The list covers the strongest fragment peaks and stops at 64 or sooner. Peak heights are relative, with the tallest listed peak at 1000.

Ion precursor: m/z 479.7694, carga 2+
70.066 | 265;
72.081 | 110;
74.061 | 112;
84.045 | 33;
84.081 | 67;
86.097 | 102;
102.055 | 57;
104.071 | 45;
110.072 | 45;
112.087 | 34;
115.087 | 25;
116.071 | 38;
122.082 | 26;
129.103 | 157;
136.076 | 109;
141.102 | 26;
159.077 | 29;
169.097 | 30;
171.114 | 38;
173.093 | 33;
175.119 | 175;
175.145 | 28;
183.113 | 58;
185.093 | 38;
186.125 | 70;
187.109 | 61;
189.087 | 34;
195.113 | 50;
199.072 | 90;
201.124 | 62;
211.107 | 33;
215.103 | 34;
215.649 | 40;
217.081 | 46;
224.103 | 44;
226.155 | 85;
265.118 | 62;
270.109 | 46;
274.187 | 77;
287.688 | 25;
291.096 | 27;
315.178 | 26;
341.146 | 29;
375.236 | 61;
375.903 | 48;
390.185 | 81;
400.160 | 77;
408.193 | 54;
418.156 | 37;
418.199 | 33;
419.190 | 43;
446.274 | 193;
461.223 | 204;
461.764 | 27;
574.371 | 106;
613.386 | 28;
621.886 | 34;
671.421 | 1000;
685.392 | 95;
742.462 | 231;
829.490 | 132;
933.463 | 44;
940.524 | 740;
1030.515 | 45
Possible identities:
* ESAPKASLR, 99%
PTMs: none
Calculated mass: 957.5243 Da
Precursor mass error: -0.1 ppm
Intensity explained: 50%
Neutral mass: 957.524 Da
Ions assigned: imm P 70.066; imm E-H2O 84.045; imm K-NH3 84.081; imm L/I 86.097; a1+ 102.055; imm R-NH3 112.087; internal AP-CO 141.102; internal SA 159.077; internal AP 169.097; y1+ 175.119; internal SL-H2O 183.113; a2+ 189.087; b2-H2O+ 199.072; internal SL 201.124; b2+ 217.081; internal PK 226.155; b3-H2O+ 270.109; y5++ 287.688; y3+ 375.236; y4+ 446.274; y5+ 574.371; y6+ 671.421; y7+ 742.462; y8+ 829.490

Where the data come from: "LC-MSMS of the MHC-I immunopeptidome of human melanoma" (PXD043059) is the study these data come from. This sample is of Homo sapiens origin. The sample: extract: MHC class I immunoprecipitated peptides. Take into account that no protease digestion was applied to these peptides. Spectra from orbitrap.